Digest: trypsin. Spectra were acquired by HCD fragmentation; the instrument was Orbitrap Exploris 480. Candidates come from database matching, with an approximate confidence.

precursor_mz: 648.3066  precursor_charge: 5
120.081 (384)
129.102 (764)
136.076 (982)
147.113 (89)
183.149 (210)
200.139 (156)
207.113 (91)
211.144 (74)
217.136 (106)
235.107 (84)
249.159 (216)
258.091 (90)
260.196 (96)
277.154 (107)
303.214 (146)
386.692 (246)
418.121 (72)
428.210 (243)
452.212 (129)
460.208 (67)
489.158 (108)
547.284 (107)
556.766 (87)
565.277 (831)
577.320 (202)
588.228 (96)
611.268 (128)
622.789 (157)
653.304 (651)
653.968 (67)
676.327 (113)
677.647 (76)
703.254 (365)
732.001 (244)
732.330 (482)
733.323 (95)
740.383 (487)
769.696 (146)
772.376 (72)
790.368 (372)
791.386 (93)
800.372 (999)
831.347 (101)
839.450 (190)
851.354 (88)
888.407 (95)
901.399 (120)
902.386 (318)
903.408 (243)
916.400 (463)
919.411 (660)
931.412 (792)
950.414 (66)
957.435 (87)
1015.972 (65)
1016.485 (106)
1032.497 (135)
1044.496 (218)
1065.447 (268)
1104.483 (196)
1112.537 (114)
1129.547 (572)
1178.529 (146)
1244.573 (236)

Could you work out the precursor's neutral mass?
With 1.00728 as the proton mass, (m/z − 1.00728) × 5 = 3236.497 Da.

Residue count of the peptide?
Residue count: 26.

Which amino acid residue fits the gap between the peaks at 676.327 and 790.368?
gap=114.041; residue=asparagine (N); residue mass=114.043

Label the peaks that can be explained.
imm(F) at 120.081 | y(1)-18 at 129.102 | imm(Y) at 136.076 | y(1) at 147.113 | internal PI-28 at 183.149 | internal AK at 200.139 | a(2) at 207.113 | internal PI at 211.144 | b(2) at 235.107 | internal LY-28 at 249.159 | internal PC[Carbamidomethyl] at 258.091 | internal LY at 277.154 | y(2) at 303.214 | internal PC[Carbamidomethyl]C[Carbamidomethyl] at 418.121 | y(7)(2+) at 460.208 | internal PC[Carbamidomethyl]C[Carbamidomethyl]A at 489.158 | y(4) at 547.284 | y(9)-17(2+) at 556.766 | y(9)(2+) at 565.277 | internal PC[Carbamidomethyl]C[Carbamidomethyl]AV at 588.228 | y(15)(3+) at 611.268 | y(10)(2+) at 622.789 | b(5) at 653.304 | y(16)(3+) at 653.968 | y(5) at 676.327 | y(17)(3+) at 677.647 | internal PC[Carbamidomethyl]C[Carbamidomethyl]AVD at 703.254 | y(18)(3+) at 732.001 | y(18)(3+) isotope at 732.330 | y(19)(3+) at 769.696 | a(6) at 772.376 | y(6) at 790.368 | b(6) at 800.372 | y(7)-18 at 901.399 | y(7)-17 at 902.386 | b(14)-18(2+) at 903.408 | y(15)(2+) at 916.400 | y(7) at 919.411 | b(7) at 931.412 | y(17)(2+) at 1015.972 | y(8) at 1032.497 | b(8) at 1044.496 | y(9) at 1129.547 | y(10) at 1244.573

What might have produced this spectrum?
YARFDFMLYAKPC[Carbamidomethyl]C[Carbamidomethyl]AVDPIENEEDRK 90%

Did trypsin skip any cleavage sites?
2 in total, after R3 and R25.

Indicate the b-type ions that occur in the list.
b2, b5, b6, b7 and b8.

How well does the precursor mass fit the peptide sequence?
theoretical_mz=648.3019; error=+7.3 ppm.

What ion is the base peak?
The m/z 800.372 peak is b(6), meaning the first 6 residues (YARFDF), charge 1+.